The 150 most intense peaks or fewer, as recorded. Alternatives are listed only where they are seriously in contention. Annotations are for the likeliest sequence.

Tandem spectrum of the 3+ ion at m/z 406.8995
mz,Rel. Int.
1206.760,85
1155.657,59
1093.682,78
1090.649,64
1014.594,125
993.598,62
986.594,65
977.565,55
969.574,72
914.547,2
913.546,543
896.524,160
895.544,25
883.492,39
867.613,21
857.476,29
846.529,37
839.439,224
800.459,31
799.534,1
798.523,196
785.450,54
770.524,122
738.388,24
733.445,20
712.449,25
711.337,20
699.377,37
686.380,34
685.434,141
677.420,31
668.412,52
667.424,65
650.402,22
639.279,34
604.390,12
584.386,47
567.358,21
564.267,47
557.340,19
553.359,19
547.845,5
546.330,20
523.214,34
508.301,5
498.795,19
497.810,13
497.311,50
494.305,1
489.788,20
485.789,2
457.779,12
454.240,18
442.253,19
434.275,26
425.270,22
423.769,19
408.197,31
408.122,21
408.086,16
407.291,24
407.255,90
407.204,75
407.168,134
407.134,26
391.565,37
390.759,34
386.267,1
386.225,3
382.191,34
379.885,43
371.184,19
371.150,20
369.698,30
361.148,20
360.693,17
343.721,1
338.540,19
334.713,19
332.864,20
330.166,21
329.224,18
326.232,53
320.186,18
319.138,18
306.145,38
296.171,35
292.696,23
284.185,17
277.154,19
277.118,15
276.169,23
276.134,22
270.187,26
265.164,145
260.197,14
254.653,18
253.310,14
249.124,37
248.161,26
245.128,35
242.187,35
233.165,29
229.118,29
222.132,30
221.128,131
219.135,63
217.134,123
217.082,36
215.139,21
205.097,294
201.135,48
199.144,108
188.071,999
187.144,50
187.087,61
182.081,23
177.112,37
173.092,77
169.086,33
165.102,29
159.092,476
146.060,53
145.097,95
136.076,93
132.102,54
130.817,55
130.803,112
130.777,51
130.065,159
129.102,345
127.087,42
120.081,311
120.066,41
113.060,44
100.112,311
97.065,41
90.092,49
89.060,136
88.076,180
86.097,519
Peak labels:
86.097	imm. L/I
159.092	imm. W
187.087	y1-H2O
205.097	y1
284.185	b5-NH3^2
292.696	b5^2
306.145	y2
330.166	int TLD
390.759	b7-H2O^2
498.795	b9-H2O^2
567.358	b5-NH3
584.386	b5
667.424	b6-H2O
668.412	b6-NH3
685.434	b6
770.524	a7
798.523	b7
799.534	b7 13C
896.524	b8-NH3
913.546	b8
914.547	b8 13C
986.594	a9
1014.594	b9
First choice: KVRSLTLDTW
Est. probability: 99%
Calculated monoisotopic mass: 1217.6768 Da
Mass error: -0.1 ppm
Intensity explained: 31%
Bond coverage: 5 of 9
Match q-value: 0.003
From protein: Arf-GAP with coiled-coil, ANK repeat and PH domain-containing protein 2 (ACAP2, Q15057)
Location: 450-459
Neutral mass: 1217.677 Da

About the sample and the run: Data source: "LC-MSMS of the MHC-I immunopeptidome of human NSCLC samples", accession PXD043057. The biological material was derived from Homo sapiens. Sample conditions: material: lung tumor tissue; clinical group: non-small cell lung carcinoma; extract: MHC class I immunoprecipitation (W6/32), eluted peptides. There was no protease digestion in this experiment. The instrument in this experiment was orbitrap.